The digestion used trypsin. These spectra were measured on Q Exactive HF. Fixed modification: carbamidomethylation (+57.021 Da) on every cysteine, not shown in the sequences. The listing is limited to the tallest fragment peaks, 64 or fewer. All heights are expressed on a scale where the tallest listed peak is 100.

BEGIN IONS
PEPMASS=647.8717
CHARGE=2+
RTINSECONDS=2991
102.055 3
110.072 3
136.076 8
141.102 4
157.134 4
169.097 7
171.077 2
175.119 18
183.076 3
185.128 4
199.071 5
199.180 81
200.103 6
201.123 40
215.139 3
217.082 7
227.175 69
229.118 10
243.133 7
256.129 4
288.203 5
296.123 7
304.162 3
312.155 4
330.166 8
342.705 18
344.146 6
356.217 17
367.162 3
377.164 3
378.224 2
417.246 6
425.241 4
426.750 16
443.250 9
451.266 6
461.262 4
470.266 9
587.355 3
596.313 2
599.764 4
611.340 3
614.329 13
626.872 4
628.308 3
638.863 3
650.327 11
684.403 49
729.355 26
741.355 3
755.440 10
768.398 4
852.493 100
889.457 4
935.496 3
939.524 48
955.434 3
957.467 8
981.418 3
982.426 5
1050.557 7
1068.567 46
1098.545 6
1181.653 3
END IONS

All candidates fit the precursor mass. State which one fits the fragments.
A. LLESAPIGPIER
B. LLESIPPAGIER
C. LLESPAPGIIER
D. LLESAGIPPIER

(C)
Matching b and y ions: 15 for A, 12 for B, 18 for C and 14 for D.

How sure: high, 99%
Matched peaks: 102.055 -> E immonium; 141.102 -> int. PA-CO; 169.097 -> int. PA; 175.119 -> y1+; 199.071 -> int. ES-H2O; 199.180 -> a2+; 215.139 -> int. LE-CO; 217.082 -> int. ES; 227.175 -> b2+; 243.133 -> int. LE; 256.129 -> int. SPA; 304.162 -> y2+; 312.155 -> int. LES-H2O; 330.166 -> int. LES; 342.705 -> y6++; 356.217 -> b3+; 378.224 -> y7++; 417.246 -> y3+; 425.241 -> b4-H2O+; 426.750 -> y8++; 443.250 -> b4+; 461.262 -> y9-H2O++; 470.266 -> y9++; 587.355 -> y5+; 611.340 -> b6+; 638.863 -> precursor-H2O++; 684.403 -> y6+; 755.440 -> y7+; 852.493 -> y8+; 939.524 -> y9+; 1050.557 -> y10-H2O+; 1068.567 -> y10+; 1181.653 -> y11+